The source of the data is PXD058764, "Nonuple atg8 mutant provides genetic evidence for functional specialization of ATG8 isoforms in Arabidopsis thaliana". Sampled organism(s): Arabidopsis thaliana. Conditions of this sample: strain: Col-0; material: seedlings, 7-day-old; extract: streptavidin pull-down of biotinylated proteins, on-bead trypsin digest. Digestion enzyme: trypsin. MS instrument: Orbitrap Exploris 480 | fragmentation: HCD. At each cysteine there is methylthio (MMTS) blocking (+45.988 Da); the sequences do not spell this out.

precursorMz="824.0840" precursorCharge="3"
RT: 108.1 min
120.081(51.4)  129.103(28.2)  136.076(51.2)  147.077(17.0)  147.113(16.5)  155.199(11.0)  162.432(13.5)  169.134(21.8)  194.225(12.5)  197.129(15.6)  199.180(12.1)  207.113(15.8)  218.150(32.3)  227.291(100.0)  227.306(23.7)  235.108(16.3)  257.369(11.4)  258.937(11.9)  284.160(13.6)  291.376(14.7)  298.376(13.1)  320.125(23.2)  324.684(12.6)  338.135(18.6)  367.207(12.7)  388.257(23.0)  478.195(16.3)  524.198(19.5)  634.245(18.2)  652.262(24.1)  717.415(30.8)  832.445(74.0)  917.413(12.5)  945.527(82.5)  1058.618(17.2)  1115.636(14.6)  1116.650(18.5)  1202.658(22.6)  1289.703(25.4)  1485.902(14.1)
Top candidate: SSYADQPVSFVSSGIIDSEIAVAK (confidence 99%)
Elemental formula: C109H172N26O39 | Calculated monoisotopic mass: 2469.2275 Da | Bond coverage: 13 of 23 | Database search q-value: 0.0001 | Stretches of unproven order: S1-Y3, A4-D5, P7-V11, S18-I20, A21-V22
Peak identities:
imm F	120.08
y(1)-H2O	129.10
imm Y	136.08
a(2)	147.08
y(1)	147.11
int PV-CO	169.13
int PV	197.13
int YA-CO	207.11
y(2)	218.15
int YA	235.11
int PVS	284.16
b(3)-H2O	320.13
b(3)	338.14
y(4)	388.26
int YADQ	478.20
b(5)	524.20
b(6)-H2O	634.25
b(6)	652.26
y(7)	717.42
y(8)	832.45
b(9)-H2O	917.41
y(9)	945.53
y(10)	1058.62
y(11)	1115.64
y(12)	1202.66
y(13)	1289.70